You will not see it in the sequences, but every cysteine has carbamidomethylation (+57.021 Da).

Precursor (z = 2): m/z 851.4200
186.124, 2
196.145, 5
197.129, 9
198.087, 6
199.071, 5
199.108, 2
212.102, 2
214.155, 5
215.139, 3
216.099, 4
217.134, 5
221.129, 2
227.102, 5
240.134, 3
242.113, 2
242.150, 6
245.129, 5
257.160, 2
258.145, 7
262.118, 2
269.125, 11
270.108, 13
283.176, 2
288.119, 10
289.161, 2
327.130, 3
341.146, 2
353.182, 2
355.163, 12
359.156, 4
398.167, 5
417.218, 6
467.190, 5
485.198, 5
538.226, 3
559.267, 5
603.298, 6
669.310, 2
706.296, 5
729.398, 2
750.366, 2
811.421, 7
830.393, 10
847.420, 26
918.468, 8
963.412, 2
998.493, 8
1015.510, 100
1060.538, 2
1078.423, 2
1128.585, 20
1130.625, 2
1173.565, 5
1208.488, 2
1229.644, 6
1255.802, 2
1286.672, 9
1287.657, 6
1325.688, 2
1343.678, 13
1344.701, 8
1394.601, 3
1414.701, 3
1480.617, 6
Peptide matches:
* ASEAGGTLPAPFWQNR, 0.99
Formula: C76H112N22O23
Calculated mass: 1700.8271 Da
Mass error: -1.0 ppm
Matched intensity: 66%
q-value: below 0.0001
Source protein: Ubiquitin-like 1-activating enzyme E1A (LMXM_34_3060, E9B6I5)
Position in protein: 1104-1119
Precursor neutral mass: 1700.825 Da
Peak labels:
186.124, 2 = n/a
196.145, 5 = n/a
197.129, 9 = internal TL-H2O
198.087, 6 = internal GGT-H2O
199.071, 5 = n/a
199.108, 2 = n/a
212.102, 2 = n/a
214.155, 5 = n/a
215.139, 3 = internal TL
216.099, 4 = internal GGT
217.134, 5 = internal PF-CO
221.129, 2 = n/a
227.102, 5 = n/a
240.134, 3 = n/a
242.113, 2 = n/a
242.150, 6 = n/a
245.129, 5 = internal PF
257.160, 2 = n/a
258.145, 7 = n/a
262.118, 2 = n/a
269.125, 11 = n/a
270.108, 13 = b3-H2O
283.176, 2 = n/a
288.119, 10 = b3
289.161, 2 = y2
327.130, 3 = n/a
341.146, 2 = b4-H2O
353.182, 2 = n/a
355.163, 12 = n/a
359.156, 4 = b4
398.167, 5 = b5-H2O
417.218, 6 = y3
467.190, 5 = n/a
485.198, 5 = n/a
538.226, 3 = n/a
559.267, 5 = internal PFWQ
603.298, 6 = y4
669.310, 2 = b8-H2O
706.296, 5 = n/a
729.398, 2 = n/a
750.366, 2 = y5
811.421, 7 = n/a
830.393, 10 = y6-NH3
847.420, 26 = y6
918.468, 8 = y7
963.412, 2 = n/a
998.493, 8 = y8-NH3
1015.510, 100 = y8
1060.538, 2 = n/a
1078.423, 2 = n/a
1128.585, 20 = y9
1130.625, 2 = n/a
1173.565, 5 = n/a
1208.488, 2 = n/a
1229.644, 6 = y10
1255.802, 2 = n/a
1286.672, 9 = y11
1287.657, 6 = n/a
1325.688, 2 = y12-H2O
1343.678, 13 = y12
1344.701, 8 = n/a
1394.601, 3 = n/a
1414.701, 3 = y13
1480.617, 6 = n/a

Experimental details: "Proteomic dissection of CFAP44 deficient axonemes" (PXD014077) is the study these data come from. Sample source (organism): Leishmania mexicana MHOM/GT/2001/U1103. Sample conditions: strain: MHOM/GT/2001/U1103 Cas9 T7; material: flagellar skeletons (axonemes) of promastigotes; genotype: parental (Cas9 T7); extract: detergent- and salt-insoluble flagellar skeleton fraction. The enzyme used for digestion was trypsin. Fragmentation was carried out by HCD, with Q Exactive as the instrument.